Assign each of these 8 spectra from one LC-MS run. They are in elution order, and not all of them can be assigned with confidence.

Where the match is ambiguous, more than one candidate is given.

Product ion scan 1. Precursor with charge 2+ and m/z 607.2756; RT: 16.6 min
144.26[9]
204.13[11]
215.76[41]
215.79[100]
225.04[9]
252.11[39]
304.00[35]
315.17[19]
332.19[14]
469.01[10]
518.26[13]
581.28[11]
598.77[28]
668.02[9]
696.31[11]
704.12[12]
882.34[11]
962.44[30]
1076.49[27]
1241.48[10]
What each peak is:
ion	m/z
y2 +GK	204.13
y3 +Q	332.19
y5 +AD	518.26
y9	962.44
y10 +N	1076.49
b2 +HN	252.11
b6	696.31
y3-NH3	315.17
precursor-NH3++	598.77
Best hit: HNSLEDADQGK
Certainty: high, 99%
Share of listed intensity explained: 43%

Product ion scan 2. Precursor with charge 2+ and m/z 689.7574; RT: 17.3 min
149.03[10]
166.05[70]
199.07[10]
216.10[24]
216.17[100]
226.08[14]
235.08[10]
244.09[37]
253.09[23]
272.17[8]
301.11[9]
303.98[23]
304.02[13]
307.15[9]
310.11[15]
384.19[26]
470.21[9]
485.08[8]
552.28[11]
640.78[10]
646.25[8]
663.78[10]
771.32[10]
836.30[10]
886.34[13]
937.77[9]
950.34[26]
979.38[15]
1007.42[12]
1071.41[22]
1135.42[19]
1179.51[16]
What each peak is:
ion	m/z
y2 +C[Carbamidomethyl]K	307.15
y3 +Y	470.21
y7	950.34
y9 +GQ	1135.42
b2 +NE	244.09
b3 +G	301.11
y6-CH4SO	771.32
y7-CH4SO	886.34
b2-H2O	226.08
a2	216.10
Best hit: NEGQDAM[Oxidation]M[Oxidation]YC[Carbamidomethyl]K
Certainty: high, 99%
Share of listed intensity explained: 28%

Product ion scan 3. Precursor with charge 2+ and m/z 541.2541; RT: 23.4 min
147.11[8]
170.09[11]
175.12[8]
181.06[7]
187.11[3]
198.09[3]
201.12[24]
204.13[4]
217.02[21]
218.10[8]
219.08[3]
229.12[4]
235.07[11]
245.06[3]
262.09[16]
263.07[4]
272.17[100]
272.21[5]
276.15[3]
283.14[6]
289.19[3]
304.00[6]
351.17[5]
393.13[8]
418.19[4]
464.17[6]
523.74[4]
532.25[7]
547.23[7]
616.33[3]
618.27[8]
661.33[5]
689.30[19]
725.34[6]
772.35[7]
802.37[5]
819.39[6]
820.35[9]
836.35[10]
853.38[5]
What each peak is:
ion	m/z
y1 +K	147.11
y2 +G	204.13
y3 +M[Oxidation]	351.17
y6 +M[Oxidation]QV	725.34
y7 +Q	853.38
b2 +DI	229.12
y2-NH3	187.11
y6-CH4SO	661.33
a2	201.12
precursor-H2O++	532.25
Best hit: DIQM[Oxidation]QVM[Oxidation]GK
Certainty: high, 99%
Share of listed intensity explained: 18%
Looks chimeric with: NM[Oxidation]MAAC[Carbamidomethyl]DPR (2+, m/z 541.22): y1 175.12, b2 262.09, y2 272.17, b3 393.13, b4 464.17, y4 547.23, y5 618.27, y6 689.30, y7 820.35

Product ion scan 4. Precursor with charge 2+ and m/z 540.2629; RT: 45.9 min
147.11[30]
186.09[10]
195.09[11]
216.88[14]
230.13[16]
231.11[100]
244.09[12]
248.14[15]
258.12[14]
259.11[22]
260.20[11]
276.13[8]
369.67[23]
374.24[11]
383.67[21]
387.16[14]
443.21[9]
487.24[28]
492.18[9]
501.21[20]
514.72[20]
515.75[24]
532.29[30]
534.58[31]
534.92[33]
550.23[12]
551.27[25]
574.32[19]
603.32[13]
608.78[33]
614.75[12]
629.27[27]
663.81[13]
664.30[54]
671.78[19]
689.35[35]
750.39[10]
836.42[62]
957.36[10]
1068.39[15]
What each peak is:
ion	m/z
y4	532.29
y5 +A	603.32
y6 +F	750.39
Best hit: EAEFAPYPR
Certainty: fairly high, 90%
Share of listed intensity explained: 6%
Looks chimeric with: QFQDAGHFDAENIK (3+, m/z 540.59): y1 147.11, y2 260.20, b2 276.13, y3 374.24, y5 574.32, y6 689.35, y7 836.42

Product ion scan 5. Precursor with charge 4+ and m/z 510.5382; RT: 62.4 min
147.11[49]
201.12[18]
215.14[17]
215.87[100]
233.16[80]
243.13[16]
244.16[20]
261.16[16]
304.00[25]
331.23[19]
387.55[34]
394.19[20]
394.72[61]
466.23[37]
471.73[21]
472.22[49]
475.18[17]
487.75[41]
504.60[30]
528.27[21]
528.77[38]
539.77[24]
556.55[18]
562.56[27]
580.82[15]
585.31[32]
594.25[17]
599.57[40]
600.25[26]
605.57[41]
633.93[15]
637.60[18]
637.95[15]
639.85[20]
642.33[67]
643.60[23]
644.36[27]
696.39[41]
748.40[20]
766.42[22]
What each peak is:
ion	m/z
y1 +K	147.11
y2 +P	244.16
y12++	580.82
y12+++	387.55
b2 +EI	243.13
b7	766.42
b7-H2O	748.40
a2	215.14
Best hit: EISHSIVLPAAVSSAHPVPK
Certainty: fairly high, 90%
Share of listed intensity explained: 16%

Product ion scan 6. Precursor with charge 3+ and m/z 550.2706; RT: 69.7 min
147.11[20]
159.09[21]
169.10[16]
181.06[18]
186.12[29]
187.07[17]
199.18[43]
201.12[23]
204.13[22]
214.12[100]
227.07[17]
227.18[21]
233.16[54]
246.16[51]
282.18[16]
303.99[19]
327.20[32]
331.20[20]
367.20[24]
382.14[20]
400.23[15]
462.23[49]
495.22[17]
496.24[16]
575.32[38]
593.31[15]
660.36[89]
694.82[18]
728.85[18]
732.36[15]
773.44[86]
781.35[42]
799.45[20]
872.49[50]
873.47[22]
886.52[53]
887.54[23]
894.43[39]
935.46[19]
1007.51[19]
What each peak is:
ion	m/z
y6	781.35
y7 +L	894.43
y8 +L	1007.51
y11++ +EDH	694.82
b12-H2O++	728.85
a2	233.16
Best hit: FIEDHLLSNEEFR
Certainty: fairly high, 90%
Share of listed intensity explained: 15%
Looks chimeric with: VNILGEVVEK (2+, m/z 550.32): y1 147.11, b2 214.12, b3 327.20, y6 660.36, y7 773.44, y8 886.52

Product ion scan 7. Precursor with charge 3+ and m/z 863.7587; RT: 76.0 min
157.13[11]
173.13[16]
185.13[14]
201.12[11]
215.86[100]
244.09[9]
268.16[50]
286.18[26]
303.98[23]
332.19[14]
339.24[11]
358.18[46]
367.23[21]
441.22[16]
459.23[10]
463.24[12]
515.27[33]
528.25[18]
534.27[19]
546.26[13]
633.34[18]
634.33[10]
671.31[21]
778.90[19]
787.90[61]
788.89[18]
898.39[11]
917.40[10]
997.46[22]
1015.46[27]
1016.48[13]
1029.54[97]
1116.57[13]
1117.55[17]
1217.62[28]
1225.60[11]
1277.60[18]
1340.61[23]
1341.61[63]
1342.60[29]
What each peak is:
ion	m/z
y3 +GQK	332.19
y4 +M	463.24
y5 +A	534.27
y6 +V	633.34
y10	1029.54
y10++	515.27
y11 +S	1116.57
y12 +T	1217.62
y15++ +PLM[Oxidation]	787.90
b2 +SL	201.12
b10	1015.46
b12 +PL	1225.60
y15-H2O++	778.90
b9-H2O	898.39
b10-H2O	997.46
a2	173.13
QD internal	244.09
AVP internal	268.16
PLM[Oxidation] internal	358.18
PLM[Oxidation]TS internal	546.26
Best hit: SLQDEGQSAVPLM[Oxidation]TSPEAVVAMGQK
Certainty: fairly high, 90%
Share of listed intensity explained: 53%

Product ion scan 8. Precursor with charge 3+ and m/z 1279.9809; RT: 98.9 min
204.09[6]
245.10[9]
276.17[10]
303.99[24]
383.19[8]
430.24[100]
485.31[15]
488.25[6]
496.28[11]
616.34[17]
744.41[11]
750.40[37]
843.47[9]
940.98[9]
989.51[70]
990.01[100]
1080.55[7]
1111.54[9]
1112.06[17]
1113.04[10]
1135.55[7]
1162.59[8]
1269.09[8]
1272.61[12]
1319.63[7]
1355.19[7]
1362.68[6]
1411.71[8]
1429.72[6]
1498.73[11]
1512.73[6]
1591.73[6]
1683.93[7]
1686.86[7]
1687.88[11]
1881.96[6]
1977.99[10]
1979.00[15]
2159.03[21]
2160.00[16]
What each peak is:
ion	m/z
y4	430.24
y6 +SV	616.34
y7 +Q	744.41
y8 +V	843.47
y15	1686.86
y17++ +PP	940.98
y18 +P	1977.99
y18++	989.51
y20++ +PM[Oxidation]	1111.54
b4-H2O	383.19
b5-H2O	496.28
b14-NH3	1411.71
PM[Oxidation] internal	245.10
y18++ isotope	990.01
y15 isotope	1687.88
y18 isotope	1979.00
Best hit: EALSIIGDINTTTVSTPM[Oxidation]PPPVDDSWLQVQSVPTGR
Certainty: low, 60%

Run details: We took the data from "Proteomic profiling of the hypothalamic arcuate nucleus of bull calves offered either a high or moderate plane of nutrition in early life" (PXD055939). The analysed material came from Bos taurus. Sample details: material: hypothalamic arcuate nucleus. Protease: trypsin. The mass spectrometer used was Q Exactive HF, with HCD as the fragmentation method.